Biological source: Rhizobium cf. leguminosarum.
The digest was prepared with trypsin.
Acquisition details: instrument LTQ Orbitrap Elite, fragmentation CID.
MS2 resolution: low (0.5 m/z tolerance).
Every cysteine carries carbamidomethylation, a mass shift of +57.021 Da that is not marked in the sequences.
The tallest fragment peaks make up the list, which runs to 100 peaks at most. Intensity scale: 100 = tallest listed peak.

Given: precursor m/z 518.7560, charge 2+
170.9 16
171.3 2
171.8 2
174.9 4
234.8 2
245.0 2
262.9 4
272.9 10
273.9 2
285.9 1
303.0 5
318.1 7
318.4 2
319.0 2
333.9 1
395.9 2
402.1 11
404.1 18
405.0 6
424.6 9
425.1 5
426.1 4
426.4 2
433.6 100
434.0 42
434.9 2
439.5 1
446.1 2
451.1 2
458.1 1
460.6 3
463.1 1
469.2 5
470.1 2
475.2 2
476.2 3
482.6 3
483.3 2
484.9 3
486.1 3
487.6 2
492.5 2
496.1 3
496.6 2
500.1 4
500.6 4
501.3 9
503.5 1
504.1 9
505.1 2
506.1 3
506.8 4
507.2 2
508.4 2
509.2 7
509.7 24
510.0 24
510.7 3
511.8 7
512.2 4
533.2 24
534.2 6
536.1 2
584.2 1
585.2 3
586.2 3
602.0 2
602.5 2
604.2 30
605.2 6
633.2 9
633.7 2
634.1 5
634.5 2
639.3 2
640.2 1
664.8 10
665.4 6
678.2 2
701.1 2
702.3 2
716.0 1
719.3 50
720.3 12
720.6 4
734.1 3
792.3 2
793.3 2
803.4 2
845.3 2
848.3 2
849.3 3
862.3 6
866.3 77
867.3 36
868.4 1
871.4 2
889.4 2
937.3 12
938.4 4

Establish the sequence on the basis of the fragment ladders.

The neutral mass is 1035.497 Da for the 2+ precursor at m/z 518.7560.

y-ion series, C-terminus onward, starting at 19.018 (water plus a proton):
y2 303.0: +284.0 = a mass that would fit F + H, or H + M(+15.99), or K/Q + R
y3 404.1: +101.1 = T
y4 533.2: +129.1 = E
y5 604.2: +71.0 = A
y6 719.3: +115.1 = D
y7 866.3: +147.0 = F
y8 937.3: +71.0 = A
From: last y ion; to: whole peptide (MH+); difference: 99.2 = V

b series read N-terminus first; origin at a proton (1.007):
b2 170.9: +169.9 = a mass that would fit A + V, or G + L/I
b3 318.1: +147.2 = F
b? 504.1: +186.0 = a mass that would fit W, or A + D, or E + G, or S + V
b? 633.2: +129.1 = E
b? 862.3: +229.1 = a mass that would fit D + N, or K/Q + T
Subtract the last b ion from the whole peptide (MH+, less water): 156.2 = R

From b 862.3, y 303.0 and the neutral mass: 127.8 = K/Q

VAFDAETQR is the matched peptide, and its calculated mass is 1035.499 Da. Telling K from Q takes more than these masses.

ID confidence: 99%
Explained peaks: 170.9 b_2 | 303.0 y_2 | 318.1 b_3 | 404.1 y_3 | 405.0 y_3 13C | 424.6 y_7-H2O²⁺ | 433.6 y_7²⁺ | 469.2 y_8²⁺ | 476.2 a_5 | 504.1 b_5 | 505.1 b_5 13C | 509.7 p-H2O²⁺ | 533.2 y_4 | 534.2 y_4 13C | 586.2 y_5-H2O | 604.2 y_5 | 633.2 b_6 | 719.3 y_6 | 720.3 y_6 13C | 848.3 y_7-H2O | 849.3 y_7-NH3 | 862.3 b_8 | 866.3 y_7 | 867.3 y_7 13C | 937.3 y_8 | 938.4 y_8 13C